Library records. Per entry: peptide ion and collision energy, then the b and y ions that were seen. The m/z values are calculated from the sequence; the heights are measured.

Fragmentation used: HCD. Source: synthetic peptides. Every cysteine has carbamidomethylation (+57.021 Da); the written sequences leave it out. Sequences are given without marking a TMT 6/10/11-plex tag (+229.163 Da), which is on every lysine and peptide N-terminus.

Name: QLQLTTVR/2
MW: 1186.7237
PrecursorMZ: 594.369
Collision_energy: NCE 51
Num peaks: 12
175.12 73 y1
274.19 11 y2
358.23 100 b1
375.24 6 y3
471.31 65 b2
476.28 5 y4
589.37 4 y5
599.37 69 b3
712.46 10 b4
717.43 3 y6
813.50 3 b5
830.51 3 y7

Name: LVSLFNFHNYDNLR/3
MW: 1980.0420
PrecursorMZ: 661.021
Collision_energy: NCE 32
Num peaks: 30
175.12 16 y1
288.20 3 y2
343.25 9 b1
402.25 29 y3
442.32 11 b2
466.22 49 y7^2
517.27 11 y4
529.35 24 b3
539.76 13 y8^2
594.34 15 b8^2
596.78 9 y9^2
642.44 58 b4
651.36 23 b9^2
670.31 5 y10^2
680.34 36 y5
726.85 1 y11^2
732.90 4 b10^2
770.37 3 y12^2
789.51 36 b5
790.41 12 b11^2
794.38 100 y6
819.90 4 y13^2
847.43 8 b12^2
903.55 64 b6
903.97 5 b13^2
931.44 50 y7
1050.62 38 b7
1078.51 13 y8
1192.55 10 y9
1339.62 4 y10

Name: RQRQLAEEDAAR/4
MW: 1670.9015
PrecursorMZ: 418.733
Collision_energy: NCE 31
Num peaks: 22
175.12 75 y1
246.16 45 y2
266.83 15 b4^3
304.53 9 b5^3
317.19 90 y3
328.21 22 b6^3
335.72 11 b3^2
371.22 56 b7^3
399.75 9 b4^2
432.22 85 y4
452.58 100 b9^3
456.29 14 b5^2
476.26 11 b10^3
491.81 14 b6^2
499.94 7 b11^3
556.33 33 b7^2
561.26 53 y5
620.85 11 b8^2
678.37 75 b9^2
690.31 32 y6
713.88 12 b10^2
761.34 12 y7

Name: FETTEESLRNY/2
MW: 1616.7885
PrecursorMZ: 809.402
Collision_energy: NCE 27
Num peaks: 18
296.12 15 y2
377.24 56 b1
452.23 10 y3
506.28 63 b2
607.33 23 b3
652.34 62 y5
661.84 87 b9^2
708.38 30 b4
718.86 77 b10^2
781.38 49 y6
837.42 61 b5
910.43 9 y7
966.46 100 b6
1011.47 26 y8
1053.49 50 b7
1112.52 61 y9
1166.58 17 b8
1241.56 61 y10

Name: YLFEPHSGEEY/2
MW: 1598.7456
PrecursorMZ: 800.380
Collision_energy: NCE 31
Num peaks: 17
182.08 1 y1
311.12 1 y2
393.23 9 b1
506.32 15 b2
508.77 20 b6^2
552.29 15 b7^2
580.80 8 b8^2
584.22 2 y5
645.32 29 b9^2
653.39 22 b3
709.84 29 b10^2
721.28 6 y6
782.43 100 b4
818.33 25 y7
879.48 18 b5
1016.54 12 b6
1207.53 1 y10

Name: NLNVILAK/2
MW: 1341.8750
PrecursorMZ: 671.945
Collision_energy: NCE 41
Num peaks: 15
344.21 100 b1
376.28 53 y1
447.31 51 y2
457.30 40 b2
500.34 2 y7^2
560.40 44 y3
571.34 100 b3
670.41 58 b4
673.48 27 y4
772.55 8 y5
783.49 33 b5
886.59 7 y6
896.58 14 b6
967.61 4 b7
999.68 3 y7

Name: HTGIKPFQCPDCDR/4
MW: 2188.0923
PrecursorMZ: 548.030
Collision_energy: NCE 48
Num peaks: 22
175.12 77 y1
184.12 14 b1^2
234.64 13 b2^2
263.15 19 b3^2
290.15 9 y2
319.69 2 b4^2
331.63 9 y5^2
332.55 16 b5^3
367.23 58 b1
450.18 76 y3
468.28 19 b2
498.32 100 b5^2
525.30 59 b3
546.85 3 b6^2
565.20 26 y4
620.38 8 b7^2
638.38 19 b4
662.26 57 y5
684.41 2 b8^2
822.29 9 y6
950.35 1 y7
1097.41 1 y8

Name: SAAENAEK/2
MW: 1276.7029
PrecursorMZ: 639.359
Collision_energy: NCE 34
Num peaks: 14
317.20 55 b1
376.28 100 y1
388.24 53 b2
459.28 42 b3
505.32 34 y2
576.36 40 y3
588.32 60 b4
690.40 54 y4
702.36 48 b5
773.40 33 b6
819.44 36 y5
890.48 43 y6
902.44 55 b7
961.52 43 y7